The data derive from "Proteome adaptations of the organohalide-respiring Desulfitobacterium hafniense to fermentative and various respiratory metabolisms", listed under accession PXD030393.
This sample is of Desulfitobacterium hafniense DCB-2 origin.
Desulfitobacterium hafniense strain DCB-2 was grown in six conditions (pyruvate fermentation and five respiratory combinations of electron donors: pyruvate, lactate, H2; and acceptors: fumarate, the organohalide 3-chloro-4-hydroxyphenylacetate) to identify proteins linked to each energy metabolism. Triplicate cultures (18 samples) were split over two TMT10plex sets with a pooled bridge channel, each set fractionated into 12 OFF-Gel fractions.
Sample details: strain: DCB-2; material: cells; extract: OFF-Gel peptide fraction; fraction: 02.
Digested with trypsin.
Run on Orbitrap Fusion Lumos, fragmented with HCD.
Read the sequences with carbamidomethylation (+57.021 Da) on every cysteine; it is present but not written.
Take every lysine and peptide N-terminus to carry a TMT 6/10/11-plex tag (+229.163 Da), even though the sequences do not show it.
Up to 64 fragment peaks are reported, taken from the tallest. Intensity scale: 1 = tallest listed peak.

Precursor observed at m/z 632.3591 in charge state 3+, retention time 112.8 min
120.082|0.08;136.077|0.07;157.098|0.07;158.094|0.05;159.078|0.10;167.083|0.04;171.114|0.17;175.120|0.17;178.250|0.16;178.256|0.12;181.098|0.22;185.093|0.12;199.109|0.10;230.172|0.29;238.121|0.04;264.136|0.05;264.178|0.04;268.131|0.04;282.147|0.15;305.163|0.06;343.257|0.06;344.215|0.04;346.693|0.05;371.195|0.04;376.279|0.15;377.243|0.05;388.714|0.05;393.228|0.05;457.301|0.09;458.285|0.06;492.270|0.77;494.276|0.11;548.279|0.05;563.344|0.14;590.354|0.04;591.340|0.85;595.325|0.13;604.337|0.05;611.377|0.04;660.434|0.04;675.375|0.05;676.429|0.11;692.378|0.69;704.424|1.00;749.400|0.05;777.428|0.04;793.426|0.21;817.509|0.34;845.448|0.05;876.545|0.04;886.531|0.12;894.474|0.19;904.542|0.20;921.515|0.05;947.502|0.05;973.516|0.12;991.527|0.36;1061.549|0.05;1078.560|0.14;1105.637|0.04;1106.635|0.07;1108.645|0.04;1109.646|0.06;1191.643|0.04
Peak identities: 175.120: y1 +R; 393.228: y3 +AF; 494.276: y4 +T; 595.325: y5 +T; 692.378: y6 +P; 346.693: y6++; 793.426: y7 +T; 894.474: y8 +T; 991.527: y9 +P; 1078.560: y10 +S; 1191.643: y11 +L; 377.243: b1 +F; 492.270: b2 +D; 591.340: b3 +V; 704.424: b4 +L; 817.509: b5 +L; 904.542: b6 +S; 158.094: y1-NH3; 305.163: y2-NH3; 973.516: y9-H2O; 886.531: b6-H2O; 563.344: a3; 676.429: a4; 876.545: a6; 157.098: int(SP-CO); 167.083: int(SP-H2O); 171.114: int(PT-CO); 181.098: int(PT-H2O); 185.093: int(SP); 199.109: int(PT); 371.195: int(PTTA); 120.082: F immonium; 230.172: intact tag
Match: FDVLLSPTTPTTAFR
Match confidence: confident
Formula: C85[13C]4H140N19[15N]O25
Calculated mass: 1894.0403 Da
Cleavages seen: 13 of 14
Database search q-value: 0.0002
Source protein: Glutamyl-tRNA(Gln) amidotransferase subunit A (gatA, B8FP46)
Residues: 396-410
Species: Desulfitobacterium hafniense
Neutral mass: 1894.055 Da
Residues whose order the peaks leave open: A13-F14